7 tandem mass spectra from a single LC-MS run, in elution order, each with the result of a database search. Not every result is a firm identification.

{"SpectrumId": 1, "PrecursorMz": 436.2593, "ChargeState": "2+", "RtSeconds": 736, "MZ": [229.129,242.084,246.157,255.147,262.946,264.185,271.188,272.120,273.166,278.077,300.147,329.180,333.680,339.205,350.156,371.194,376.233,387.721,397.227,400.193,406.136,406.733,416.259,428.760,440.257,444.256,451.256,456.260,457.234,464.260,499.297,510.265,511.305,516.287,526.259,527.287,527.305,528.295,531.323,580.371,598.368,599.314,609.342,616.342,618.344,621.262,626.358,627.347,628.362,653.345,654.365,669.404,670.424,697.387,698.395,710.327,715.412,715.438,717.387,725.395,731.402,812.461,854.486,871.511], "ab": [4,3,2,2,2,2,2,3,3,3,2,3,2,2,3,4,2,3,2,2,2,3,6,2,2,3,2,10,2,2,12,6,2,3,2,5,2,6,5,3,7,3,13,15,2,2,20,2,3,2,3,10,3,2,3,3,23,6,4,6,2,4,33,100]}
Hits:
#1 RVAEAVAR [0.99]
Modified residues: none
Precursor error: +0.6 ppm
Peak assignments: 229.129 (y2-NH3); 246.157 (y2); 255.147 (b5-H2O²⁺); 371.194 (VAEA internal); 416.259 (y4); 456.260 (b4); 499.297 (a5); 510.265 (b5-NH3); 527.287 (b5); 598.368 (a6); 599.314 (y6-NH3); 609.342 (b6-NH3); 616.342 (y6); 626.358 (b6); 669.404 (a7); 697.387 (b7); 698.395 (y7-NH3); 715.412 (y7); 871.511 (precursor)

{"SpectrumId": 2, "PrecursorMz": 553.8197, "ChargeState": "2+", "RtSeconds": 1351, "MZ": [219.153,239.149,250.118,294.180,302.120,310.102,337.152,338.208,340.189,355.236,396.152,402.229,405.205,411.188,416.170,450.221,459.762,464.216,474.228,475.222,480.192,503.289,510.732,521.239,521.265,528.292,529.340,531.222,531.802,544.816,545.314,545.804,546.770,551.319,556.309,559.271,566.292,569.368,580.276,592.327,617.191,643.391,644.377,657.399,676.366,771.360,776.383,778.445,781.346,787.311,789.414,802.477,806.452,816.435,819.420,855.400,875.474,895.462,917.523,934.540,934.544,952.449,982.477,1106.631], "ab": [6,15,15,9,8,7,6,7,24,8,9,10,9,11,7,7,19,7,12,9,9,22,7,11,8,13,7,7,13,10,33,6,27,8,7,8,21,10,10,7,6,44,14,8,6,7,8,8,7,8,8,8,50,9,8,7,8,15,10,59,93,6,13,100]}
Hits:
#1 TAKYNQLLR [0.99]
Modified residues: none
Precursor error: +0.4 ppm
Peak assignments: 503.289 (y8²⁺); 529.340 (y4); 544.816 (precursor-H2O²⁺); 545.314 (precursor-NH3²⁺); 643.391 (y5); 789.414 (y6-NH3); 806.452 (y6); 819.420 (b7); 917.523 (y7-NH3); 934.544 (y7); 1106.631 (precursor)

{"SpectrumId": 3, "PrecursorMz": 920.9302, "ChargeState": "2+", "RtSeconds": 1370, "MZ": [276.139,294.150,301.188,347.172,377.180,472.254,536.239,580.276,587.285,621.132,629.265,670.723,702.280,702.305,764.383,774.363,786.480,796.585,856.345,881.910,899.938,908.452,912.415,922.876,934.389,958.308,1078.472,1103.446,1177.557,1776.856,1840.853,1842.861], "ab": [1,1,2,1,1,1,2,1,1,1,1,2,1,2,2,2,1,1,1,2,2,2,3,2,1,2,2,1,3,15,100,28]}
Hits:
#1 DVSREDAYAAVQGNAM[Oxidation]K [0.90]
Modified residues: oxidation on M16
Precursor error: +2.0 ppm
Peak assignments: 276.139 (y2-H2O); 294.150 (y2); 301.188 (y3-CH4SO); 472.254 (y5-CH4SO); 536.239 (y5); 580.276 (b11-H2O²⁺); 587.285 (b5); 702.305 (b6); 774.363 (b15²⁺); 912.415 (precursor-NH3²⁺); 1078.472 (b10); 1177.557 (b11); 1840.853 (precursor)

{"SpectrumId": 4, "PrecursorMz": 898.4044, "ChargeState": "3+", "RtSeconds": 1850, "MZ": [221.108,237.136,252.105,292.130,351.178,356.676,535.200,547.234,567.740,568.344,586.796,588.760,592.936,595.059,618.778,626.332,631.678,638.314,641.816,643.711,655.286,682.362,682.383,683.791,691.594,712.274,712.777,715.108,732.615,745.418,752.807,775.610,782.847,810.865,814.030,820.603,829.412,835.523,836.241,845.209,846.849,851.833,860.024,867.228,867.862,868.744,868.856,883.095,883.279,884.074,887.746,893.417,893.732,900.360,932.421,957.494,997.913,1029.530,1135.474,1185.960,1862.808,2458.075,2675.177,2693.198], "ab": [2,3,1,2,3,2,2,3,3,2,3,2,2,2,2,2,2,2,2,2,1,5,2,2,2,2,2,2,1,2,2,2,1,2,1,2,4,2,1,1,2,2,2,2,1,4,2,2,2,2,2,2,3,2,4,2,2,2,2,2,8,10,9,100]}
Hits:
#1 VHNTGHWTQDGC[Carbamidomethyl]EVDQFEQHIR [0.60]
Peak assignments: 237.136 (b2); 351.178 (b3); 588.760 (b10²⁺); 641.816 (y10-H2O²⁺); 682.362 (y5); 752.807 (b13-H2O²⁺); 868.856 (b15²⁺); 957.494 (y7); 997.913 (b17-NH3²⁺); 2693.198 (precursor)

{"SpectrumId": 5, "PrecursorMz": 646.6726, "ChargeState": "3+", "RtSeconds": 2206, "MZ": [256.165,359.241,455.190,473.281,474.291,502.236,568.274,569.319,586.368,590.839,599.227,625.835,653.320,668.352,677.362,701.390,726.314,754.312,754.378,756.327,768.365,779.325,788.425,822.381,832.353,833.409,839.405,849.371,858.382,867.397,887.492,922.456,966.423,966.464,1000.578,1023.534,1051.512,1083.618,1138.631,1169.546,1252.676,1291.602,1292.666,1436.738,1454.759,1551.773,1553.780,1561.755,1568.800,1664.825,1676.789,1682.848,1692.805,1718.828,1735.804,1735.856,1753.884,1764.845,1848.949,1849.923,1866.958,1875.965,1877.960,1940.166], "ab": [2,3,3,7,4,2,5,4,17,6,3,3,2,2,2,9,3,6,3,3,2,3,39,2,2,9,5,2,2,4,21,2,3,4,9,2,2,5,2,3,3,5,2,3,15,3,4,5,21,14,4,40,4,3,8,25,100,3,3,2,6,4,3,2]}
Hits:
#1 ALANNTTDHLVSDINALR [0.99]
Modified residues: none
Precursor error: -0.4 ppm
Peak assignments: 256.165 (b3); 359.241 (y3); 455.190 (TTDH internal); 473.281 (y4); 568.274 (b6-NH3); 569.319 (y10²⁺); 586.368 (y5); 668.352 (y12-H2O²⁺); 677.362 (y12²⁺); 701.390 (y6); 788.425 (y7); 833.409 (y15-NH3²⁺); 887.492 (y8); 1000.578 (y9); 1051.512 (b10); 1252.676 (y11); 1436.738 (y13-H2O); 1454.759 (y13); 1551.773 (y14-NH3); 1561.755 (b15-H2O); 1568.800 (y14); 1664.825 (y15-H2O); 1682.848 (y15); 1735.856 (y16-H2O); 1753.884 (y16); 1848.949 (y17-H2O); 1849.923 (y17-NH3); 1866.958 (y17)

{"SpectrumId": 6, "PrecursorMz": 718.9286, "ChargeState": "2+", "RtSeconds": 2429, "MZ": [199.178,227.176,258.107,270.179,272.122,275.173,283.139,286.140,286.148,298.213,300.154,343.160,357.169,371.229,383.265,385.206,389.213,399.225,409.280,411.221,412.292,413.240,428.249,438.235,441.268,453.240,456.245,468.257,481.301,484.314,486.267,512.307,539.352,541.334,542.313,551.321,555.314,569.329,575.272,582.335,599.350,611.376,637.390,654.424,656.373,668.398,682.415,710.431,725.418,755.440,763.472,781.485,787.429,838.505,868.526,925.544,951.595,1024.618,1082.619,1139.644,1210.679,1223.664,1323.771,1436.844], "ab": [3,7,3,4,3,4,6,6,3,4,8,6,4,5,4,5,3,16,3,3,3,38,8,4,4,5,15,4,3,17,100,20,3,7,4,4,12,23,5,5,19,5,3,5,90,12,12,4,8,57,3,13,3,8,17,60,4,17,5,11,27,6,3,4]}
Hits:
#1 LIADVGLVGLPNAGK [0.99]
Modified residues: none
Precursor error: +1.9 ppm
Peak assignments: 199.178 (a2); 227.176 (b2); 270.179 (VGL internal); 272.122 (DVG internal); 275.173 (y3); 283.139 (PNA internal); 286.140 (ADV internal); 298.213 (b3); 300.154 (IAD internal); 343.160 (ADVG internal); 383.265 (LVGL internal); 385.206 (DVGL internal); 389.213 (y4); 399.225 (IADV internal); 413.240 (b4); 484.314 (a5); 486.267 (y5); 512.307 (b5); 541.334 (a6); 551.321 (b6-H2O); 569.329 (b6); 599.350 (y6); 656.373 (y7); 682.415 (b7); 755.440 (y8); 763.472 (b8-H2O); 781.485 (b8); 838.505 (b9); 868.526 (y9); 925.544 (y10); 951.595 (b10); 1024.618 (y11); 1139.644 (y12); 1210.679 (y13); 1323.771 (y14); 1436.844 (precursor)

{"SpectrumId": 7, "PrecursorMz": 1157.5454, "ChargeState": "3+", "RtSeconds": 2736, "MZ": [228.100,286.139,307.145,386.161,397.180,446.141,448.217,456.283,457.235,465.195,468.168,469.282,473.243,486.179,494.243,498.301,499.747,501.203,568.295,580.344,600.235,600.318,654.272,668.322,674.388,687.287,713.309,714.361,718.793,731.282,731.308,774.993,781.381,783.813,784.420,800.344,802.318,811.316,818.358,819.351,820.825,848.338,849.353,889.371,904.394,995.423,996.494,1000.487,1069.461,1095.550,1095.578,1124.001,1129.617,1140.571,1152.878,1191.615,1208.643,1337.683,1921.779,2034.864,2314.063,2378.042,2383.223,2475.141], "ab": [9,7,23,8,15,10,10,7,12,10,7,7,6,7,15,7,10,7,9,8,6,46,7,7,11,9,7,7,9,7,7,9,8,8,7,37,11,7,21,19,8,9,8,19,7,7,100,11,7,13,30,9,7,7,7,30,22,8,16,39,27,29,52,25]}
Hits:
#1 QGEM[Oxidation]PTASAM[Oxidation]EAAEEAGLDLVEIVPNANPPVC[Carbamidomethyl]K [0.90]
Modified residues: oxidation on M4, oxidation on M10 and carbamidomethylation on C32
Precursor error: +2.7 ppm
Peak assignments: 286.139 (GLD internal); 307.145 (y2); 397.180 (PNAN internal); 600.318 (y5); 714.361 (y6); 731.308 (b7); 889.371 (b9); 996.494 (y9); 1095.550 (y10); 1191.615 (y11-NH3); 1208.643 (y11); 1337.683 (y12); 1921.779 (b19); 2034.864 (b20); 2475.141 (b24)
Probable second peptide in the scan: DSDVSNSLPDGVLDNILISDAR [z=2] - 448.217 (y4); 674.388 (y6); 818.358 (b8); 1129.617 (y10)

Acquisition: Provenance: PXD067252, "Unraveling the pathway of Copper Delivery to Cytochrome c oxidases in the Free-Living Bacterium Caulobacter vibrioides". Sample organism: Caulobacter vibrioides NA1000. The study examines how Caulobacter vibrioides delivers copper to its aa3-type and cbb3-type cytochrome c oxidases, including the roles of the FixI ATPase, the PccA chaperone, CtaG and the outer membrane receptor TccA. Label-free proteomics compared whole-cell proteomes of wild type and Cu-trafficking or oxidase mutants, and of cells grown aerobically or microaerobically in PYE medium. Sample details: strain: NA1000; material: whole cells. The proteins were cleaved with trypsin. The experiment used timsTOF Pro as its mass spectrometer.